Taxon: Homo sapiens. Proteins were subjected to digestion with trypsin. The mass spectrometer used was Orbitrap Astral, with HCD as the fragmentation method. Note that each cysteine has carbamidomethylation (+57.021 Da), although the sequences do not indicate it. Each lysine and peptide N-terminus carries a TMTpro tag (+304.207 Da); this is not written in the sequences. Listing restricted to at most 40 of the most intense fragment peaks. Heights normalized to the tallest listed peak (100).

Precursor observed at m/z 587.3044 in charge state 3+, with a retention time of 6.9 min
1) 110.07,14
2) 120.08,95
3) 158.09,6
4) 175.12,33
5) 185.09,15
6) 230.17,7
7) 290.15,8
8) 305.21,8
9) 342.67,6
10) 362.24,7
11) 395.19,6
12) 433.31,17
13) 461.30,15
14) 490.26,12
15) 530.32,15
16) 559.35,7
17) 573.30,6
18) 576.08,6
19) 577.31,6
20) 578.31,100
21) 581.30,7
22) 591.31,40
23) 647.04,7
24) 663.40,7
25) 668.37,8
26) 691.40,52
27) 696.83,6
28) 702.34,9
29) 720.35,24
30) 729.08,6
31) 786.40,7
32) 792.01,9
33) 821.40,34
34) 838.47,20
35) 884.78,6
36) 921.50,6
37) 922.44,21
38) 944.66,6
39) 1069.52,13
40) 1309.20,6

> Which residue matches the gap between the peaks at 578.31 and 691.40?
gap=113.09; residue=leucine or isoleucine (L/I); residue mass=113.08

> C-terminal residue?
The residue is arginine (R).

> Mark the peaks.
y1	175.12
y2	290.15
y4	490.26
y5	591.31
y6	720.35
y7	821.40
y8	922.44
y9	1069.52
b3	578.31
b4	691.40
b5	838.47
y1-NH3	158.09
y5-H2O	573.30
y6-H2O	702.34
b6-H2O	921.50
a4	663.40
p-H2O^3	581.30
imm(F)	120.08
whole tag	305.21

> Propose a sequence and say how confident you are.
TGDIFTTETSIDR [99%]